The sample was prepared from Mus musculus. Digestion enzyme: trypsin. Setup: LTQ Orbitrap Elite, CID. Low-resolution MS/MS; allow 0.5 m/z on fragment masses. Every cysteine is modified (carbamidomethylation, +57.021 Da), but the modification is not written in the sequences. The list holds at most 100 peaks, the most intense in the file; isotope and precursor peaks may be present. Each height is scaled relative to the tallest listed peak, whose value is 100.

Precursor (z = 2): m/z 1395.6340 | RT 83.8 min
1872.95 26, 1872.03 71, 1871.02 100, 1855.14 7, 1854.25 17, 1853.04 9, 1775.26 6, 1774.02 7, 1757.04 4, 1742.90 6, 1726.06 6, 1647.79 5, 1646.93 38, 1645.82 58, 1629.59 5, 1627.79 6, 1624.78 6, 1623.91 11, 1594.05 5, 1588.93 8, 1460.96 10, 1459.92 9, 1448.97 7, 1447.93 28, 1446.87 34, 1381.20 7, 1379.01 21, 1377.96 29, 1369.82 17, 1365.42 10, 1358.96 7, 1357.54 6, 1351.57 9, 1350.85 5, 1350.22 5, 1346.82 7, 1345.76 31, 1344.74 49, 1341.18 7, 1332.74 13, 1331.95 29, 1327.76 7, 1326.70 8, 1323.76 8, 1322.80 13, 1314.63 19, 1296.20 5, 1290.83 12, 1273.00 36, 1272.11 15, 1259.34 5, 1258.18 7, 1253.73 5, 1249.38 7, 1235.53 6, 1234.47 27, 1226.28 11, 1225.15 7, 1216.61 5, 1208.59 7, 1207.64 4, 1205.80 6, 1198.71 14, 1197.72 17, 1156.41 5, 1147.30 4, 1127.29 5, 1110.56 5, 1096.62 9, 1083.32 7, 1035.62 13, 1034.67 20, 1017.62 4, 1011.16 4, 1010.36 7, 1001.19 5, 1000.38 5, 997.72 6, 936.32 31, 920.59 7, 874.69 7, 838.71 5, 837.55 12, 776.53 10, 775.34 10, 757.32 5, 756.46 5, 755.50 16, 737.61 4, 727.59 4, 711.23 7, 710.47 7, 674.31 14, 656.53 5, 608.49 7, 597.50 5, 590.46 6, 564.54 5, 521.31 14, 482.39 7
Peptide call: [Gln->pyro-Glu]-QVIGTGSFFPKGEDFYCVTCHETK, 0.99
Modified residues: cyclisation to pyroglutamate on the N-terminus; Mass error: +2.5 ppm; Protein: Four and a half LIM domains protein 1 (Fhl1, P97447); Residues: 134-157; Taxon: Mus musculus; Observed mass: 2789.253 Da; Order taken from the database: Q1-V2, G6-S7, V18-T19, C20-T23
Explained peaks: 1871.02 [y15] | 1872.03 [y15 13C] | 1645.82 [y13] | 1344.74 [y10] | 1646.93 [y13 13C] | 1446.87 [b14] | 936.32 [y15^2+] | 1345.76 [y10 13C] | 1447.93 [b14 13C] | 1234.47 [y21^2+] | 1034.67 [y8] | 1197.72 [y9] | 755.50 [b8-18] | 521.31 [b6-18] | 674.31 [y5] | 1198.71 [y9 13C] | 1035.62 [y8 13C] | 1322.80 [b23^2+] | 1290.83 [y22^2+] | 1460.96 [y11 13C] | 1853.04 [y15-18] | 1459.92 [y11] | 1326.70 [y10-18] | 1588.93 [y12] | 482.39 [b5] | 608.49 [b7-18] | 1083.32 [y17^2+] | 920.59 [b9] | 874.69 [y7] | 1774.02 [y14] | 1627.79 [y13-18] | 1205.80 [y20^2+] | 656.53 [y5-18] | 1594.05 [b15] | 1757.04 [b16]